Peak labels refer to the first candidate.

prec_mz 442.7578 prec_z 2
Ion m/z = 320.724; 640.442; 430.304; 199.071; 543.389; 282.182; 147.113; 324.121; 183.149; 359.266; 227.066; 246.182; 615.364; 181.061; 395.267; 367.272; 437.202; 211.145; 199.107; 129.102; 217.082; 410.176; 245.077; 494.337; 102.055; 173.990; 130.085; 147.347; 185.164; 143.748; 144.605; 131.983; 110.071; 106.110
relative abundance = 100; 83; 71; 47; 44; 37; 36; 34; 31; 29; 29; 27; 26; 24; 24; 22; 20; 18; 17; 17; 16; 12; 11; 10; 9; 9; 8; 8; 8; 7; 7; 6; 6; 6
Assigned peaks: a1 = 102.06, y1-H2O = 129.10, y1-NH3 = 130.09, y1 = 147.11, int PL-CO = 183.15, int PL = 211.15, a2 = 217.08, b2-H2O = 227.07, b2 = 245.08, y2 = 246.18, int PLA = 282.18, y6++ = 320.72, b3-H2O = 324.12, y3 = 359.27, int PLAI = 395.27, y4 = 430.30, b4-H2O = 437.20, int PLAIV = 494.34, y5 = 543.39, y6 = 640.44
Match: EDPLAIVK
ID confidence: 99%
Chemical formula: C40H69N9O13; Mass error: -0.5 ppm; Bond coverage: 6 of 7; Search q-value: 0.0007; Taxon: Ferrimicrobium acidiphilum; Order taken from the database: E1-D2

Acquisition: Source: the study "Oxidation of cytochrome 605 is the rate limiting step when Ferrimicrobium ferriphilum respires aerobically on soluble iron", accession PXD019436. The sample material stems from Ferrimicrobium acidiphilum DSM 19497. Conditions of this sample: strain: DSM 19497; material: cells. The proteins were cleaved with trypsin. Recorded with HCD fragmentation (instrument: Orbitrap Fusion).